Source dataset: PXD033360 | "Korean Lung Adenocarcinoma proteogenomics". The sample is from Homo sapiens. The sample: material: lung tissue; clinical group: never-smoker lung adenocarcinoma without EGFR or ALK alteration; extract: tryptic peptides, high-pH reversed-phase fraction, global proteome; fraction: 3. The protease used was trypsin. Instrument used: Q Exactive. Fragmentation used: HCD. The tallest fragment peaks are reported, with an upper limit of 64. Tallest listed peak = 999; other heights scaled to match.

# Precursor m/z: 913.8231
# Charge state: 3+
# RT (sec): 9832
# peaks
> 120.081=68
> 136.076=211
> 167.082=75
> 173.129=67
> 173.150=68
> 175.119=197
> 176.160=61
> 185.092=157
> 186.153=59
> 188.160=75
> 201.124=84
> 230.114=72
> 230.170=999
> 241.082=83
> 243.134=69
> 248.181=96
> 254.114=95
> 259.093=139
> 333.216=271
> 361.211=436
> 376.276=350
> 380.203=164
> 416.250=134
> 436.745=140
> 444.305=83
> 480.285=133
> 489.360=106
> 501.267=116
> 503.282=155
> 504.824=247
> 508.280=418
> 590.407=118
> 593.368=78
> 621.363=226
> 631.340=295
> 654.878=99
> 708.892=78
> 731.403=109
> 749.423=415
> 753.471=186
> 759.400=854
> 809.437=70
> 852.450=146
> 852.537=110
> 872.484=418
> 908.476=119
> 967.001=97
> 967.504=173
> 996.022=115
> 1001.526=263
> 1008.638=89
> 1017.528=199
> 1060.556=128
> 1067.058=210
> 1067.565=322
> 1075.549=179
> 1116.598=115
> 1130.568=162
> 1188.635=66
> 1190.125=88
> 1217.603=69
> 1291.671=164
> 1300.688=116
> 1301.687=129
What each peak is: 120.08: imm. F; 136.08: imm. Y; 230.17: tag ion; 333.22: a1; 361.21: b1; 376.28: y1; 480.29: a2; 489.36: y2; 504.82: y6²⁺; 508.28: b2; 590.41: y3; 593.37: a3; 621.36: b3; 654.88: y9²⁺; 749.42: b4; 753.47: y4; 852.54: y5; 996.02: y14²⁺; 1008.64: y6; 1075.55: b6; 1116.60: y16²⁺; 1188.64: b7; 1190.13: y17²⁺
ID: [+229.1629]-MFLQYYLNEQGDRVYTLK[+229.1629], 99%
Monoisotopic mass: 2738.4508 Da | Precursor mass error: -1.2 ppm | Share of listed intensity explained: 45% | Bond coverage: 13 of 17 | Source protein: H/ACA ribonucleoprotein complex subunit 3 (NOP10, Q9NPE3) | Position in protein: 1-18 | Species: Homo sapiens | Measured neutral mass: 2738.447 Da | Order not shown by the fragments: N8-E9, Q10-D12